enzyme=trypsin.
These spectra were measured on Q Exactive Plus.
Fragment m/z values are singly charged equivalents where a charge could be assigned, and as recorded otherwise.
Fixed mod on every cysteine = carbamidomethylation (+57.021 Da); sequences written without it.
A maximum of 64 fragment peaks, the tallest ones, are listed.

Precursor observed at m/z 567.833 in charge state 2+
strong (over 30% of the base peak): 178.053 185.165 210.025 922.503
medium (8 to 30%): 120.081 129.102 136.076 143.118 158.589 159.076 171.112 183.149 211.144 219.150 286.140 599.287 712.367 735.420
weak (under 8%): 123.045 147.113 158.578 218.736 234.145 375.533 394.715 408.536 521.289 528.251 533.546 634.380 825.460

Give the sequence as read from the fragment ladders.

Precursor: m/z 567.833; charge: 2+; neutral mass: 1133.651 Da.

y-ion series, C-terminus onward, starting at 19.018 (water plus a proton):
y1 147.113: +128.095 = K
y2 234.145: +87.032 = S
y4 528.251: +294.106 = a mass that would fit F + M(+15.99), or M + Y
y5 599.287: +71.036 = A
y6 712.367: +113.080 = L/I
y7 825.460: +113.093 = L/I
y8 922.503: +97.043 = P
End of the y ladder to MH+: 212.16 = a mass that would fit L/I + V

Combined: <gap 212.16>PLLA<gap 294.106>SK. These steps give only the mass of each gap. Read L as L or I.

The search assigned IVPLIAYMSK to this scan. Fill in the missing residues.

The gap of 212.16 is IV, calculated 212.152.
The gap of 294.106 is YM, calculated 294.104.
Total: 1133.652 Da calculated, 1133.651 Da from the precursor.

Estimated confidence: firm
Matched peaks: 129.10 is y1-18, 136.08 is Y immonium, 147.11 is y1, 183.15 is internal-PL-28, 185.17 is a2, 211.14 is internal-PL, 234.15 is y2, 528.25 is y4, 599.29 is y5, 712.37 is y6, 825.46 is y7, 922.50 is y8